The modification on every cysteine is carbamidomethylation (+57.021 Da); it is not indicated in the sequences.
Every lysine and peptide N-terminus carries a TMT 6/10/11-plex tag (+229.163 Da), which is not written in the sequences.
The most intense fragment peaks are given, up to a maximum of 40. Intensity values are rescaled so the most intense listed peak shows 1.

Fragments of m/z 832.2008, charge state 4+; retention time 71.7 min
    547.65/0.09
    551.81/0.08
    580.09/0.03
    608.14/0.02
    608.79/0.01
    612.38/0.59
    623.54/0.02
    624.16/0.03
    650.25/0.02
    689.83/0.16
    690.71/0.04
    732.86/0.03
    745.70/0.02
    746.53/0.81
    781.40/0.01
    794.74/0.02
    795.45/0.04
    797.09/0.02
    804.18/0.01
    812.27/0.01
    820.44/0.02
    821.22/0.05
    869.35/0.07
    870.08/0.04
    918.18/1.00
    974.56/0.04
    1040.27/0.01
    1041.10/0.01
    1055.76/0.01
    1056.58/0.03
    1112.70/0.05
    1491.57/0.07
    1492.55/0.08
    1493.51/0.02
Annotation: 624.16 is y8 2+, 821.22 is y12 2+, 547.65 is y12 3+, 869.35 is y13 2+, 580.09 is y13 3+, 918.18 is y14 2+, 612.38 is y14 3+, 974.56 is y15 2+, 650.25 is y15 3+, 1112.70 is y17 2+, 551.81 is b8 2+, 689.83 is b10 2+, 746.53 is b5 or b11 2+
Potential peptides:
  RDSSALQDLYIPPPPAEPYIPRDEK [90%]
Explained intensity: 85%
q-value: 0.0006
Protein match: Connector enhancer of kinase suppressor of ras 2 (Cnksr2, Q80YA9)
Position in protein: 343-367

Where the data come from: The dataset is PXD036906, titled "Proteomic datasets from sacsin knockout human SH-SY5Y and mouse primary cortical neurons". Organism: Mus musculus. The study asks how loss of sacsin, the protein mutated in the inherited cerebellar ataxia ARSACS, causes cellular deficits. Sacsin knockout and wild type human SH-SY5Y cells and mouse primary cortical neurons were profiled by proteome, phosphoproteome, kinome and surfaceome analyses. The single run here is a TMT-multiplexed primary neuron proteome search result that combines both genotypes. The enzyme used for digestion was trypsin. Fragmentation was done with CID. Low-resolution MS/MS; allow 0.5 m/z on fragment masses.